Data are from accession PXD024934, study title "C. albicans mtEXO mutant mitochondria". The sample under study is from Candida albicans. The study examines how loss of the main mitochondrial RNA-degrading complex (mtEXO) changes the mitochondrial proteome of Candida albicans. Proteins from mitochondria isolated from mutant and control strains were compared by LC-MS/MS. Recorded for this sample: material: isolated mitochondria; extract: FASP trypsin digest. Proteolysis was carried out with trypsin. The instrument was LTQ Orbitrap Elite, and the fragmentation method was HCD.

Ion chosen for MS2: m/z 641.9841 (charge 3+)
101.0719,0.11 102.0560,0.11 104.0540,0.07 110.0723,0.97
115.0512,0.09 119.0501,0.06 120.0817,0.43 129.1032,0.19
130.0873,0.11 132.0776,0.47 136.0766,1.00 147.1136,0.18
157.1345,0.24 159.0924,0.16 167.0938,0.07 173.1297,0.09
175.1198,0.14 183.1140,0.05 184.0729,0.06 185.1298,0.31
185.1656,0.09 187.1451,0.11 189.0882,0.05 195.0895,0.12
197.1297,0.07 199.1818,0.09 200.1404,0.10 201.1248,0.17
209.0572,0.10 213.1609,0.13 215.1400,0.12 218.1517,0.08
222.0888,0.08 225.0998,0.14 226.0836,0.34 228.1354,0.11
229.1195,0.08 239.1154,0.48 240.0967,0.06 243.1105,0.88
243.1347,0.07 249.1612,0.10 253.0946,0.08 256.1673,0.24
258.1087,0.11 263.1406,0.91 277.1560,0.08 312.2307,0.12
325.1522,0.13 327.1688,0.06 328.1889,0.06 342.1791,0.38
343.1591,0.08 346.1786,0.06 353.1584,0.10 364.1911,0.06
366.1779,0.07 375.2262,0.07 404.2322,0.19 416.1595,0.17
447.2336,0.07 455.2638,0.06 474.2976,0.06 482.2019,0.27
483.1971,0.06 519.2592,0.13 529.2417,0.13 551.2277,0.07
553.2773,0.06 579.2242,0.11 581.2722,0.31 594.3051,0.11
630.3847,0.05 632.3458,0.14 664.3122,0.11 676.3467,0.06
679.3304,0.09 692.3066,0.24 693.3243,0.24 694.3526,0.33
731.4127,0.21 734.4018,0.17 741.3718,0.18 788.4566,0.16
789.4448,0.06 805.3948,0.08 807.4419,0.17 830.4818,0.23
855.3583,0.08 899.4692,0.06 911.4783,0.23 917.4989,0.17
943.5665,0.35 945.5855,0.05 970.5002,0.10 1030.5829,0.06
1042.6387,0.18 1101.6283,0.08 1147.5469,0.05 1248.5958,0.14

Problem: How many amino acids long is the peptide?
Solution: Its length is 15 residues.

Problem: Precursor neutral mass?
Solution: 1922.930 Da, i.e. (m/z − 1.00728) × 3.

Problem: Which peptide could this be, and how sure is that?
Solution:
1. THNEVLLYYDHIYPF [firm, 99%]

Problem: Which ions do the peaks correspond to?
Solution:
263.1406,y2
676.3467,y5
239.1154,b2
353.1584,b3
482.2019,b4
581.2722,b5
694.3526,b6
807.4419,b7
970.5002,b8
1248.5958,b10
693.3243,b11^2
741.3718,b12-NH3^2
553.2773,a5
366.1779,internal DHI
416.1595,internal YDH
529.2417,internal YDHI
579.2242,internal YYDH
102.0560,E immonium
110.0723,H immonium
120.0817,F immonium
136.0766,Y immonium